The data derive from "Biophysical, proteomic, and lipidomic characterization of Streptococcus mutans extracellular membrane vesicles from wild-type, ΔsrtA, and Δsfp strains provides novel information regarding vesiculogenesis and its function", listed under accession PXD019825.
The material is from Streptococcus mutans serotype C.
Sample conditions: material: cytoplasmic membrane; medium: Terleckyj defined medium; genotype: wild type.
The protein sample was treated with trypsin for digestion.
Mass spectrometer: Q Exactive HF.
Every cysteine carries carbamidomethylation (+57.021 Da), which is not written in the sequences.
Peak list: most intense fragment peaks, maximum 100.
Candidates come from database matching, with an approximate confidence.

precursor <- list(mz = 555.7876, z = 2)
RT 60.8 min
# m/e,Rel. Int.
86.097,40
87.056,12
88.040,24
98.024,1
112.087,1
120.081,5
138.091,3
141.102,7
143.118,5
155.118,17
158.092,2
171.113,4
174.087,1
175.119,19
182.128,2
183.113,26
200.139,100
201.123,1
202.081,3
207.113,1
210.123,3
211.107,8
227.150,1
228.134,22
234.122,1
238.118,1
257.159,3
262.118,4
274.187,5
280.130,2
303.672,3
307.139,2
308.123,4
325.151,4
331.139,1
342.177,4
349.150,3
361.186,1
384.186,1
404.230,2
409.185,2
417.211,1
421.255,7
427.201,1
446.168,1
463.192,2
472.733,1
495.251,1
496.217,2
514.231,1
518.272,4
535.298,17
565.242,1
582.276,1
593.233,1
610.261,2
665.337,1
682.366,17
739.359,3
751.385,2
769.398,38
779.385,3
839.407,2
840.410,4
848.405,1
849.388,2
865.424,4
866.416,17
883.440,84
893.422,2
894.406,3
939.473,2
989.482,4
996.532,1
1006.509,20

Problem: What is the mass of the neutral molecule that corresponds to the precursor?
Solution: 1109.561 Da, the result of (m/z minus 1.00728) times 2.

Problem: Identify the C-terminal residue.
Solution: Arginine, i.e. R.

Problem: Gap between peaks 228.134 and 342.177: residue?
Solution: The peaks are 114.043 apart, matching asparagine (N) with residue mass 114.043.

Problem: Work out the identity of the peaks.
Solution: y1 175.119, y2 274.187, y3 421.255, y4 535.298, y5 682.366, y6 769.398, y7 883.440, y8 996.532, b2 228.134, b3 342.177, y1-NH3 158.092, y2-NH3 257.159, y3-NH3 404.230, y4-NH3 518.272, y5-NH3 665.337, y6-H2O 751.385, y7-H2O 865.424, y7-NH3 866.416, b2-H2O 210.123, b2-NH3 211.107, b3-NH3 325.151, a1 87.056, a2 200.139, int NS-CO 174.087, int NS 202.081, int FN-CO 234.122, int FN 262.118, int NSF-H2O 331.139, int NSF 349.150, int NFV 361.186, int FNF 409.185, int NSFN 463.192, int SFNF 496.217, immonium L/I 86.097, immonium R-NH3 112.087, immonium F 120.081

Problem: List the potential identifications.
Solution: {"NLNSFNFVR": "almost certain"}

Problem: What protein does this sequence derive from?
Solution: Aspartyl/glutamyl-tRNA(Asn/Gln) amidotransferase subunit B (gatB, Q8DSG6), residues 215 to 223.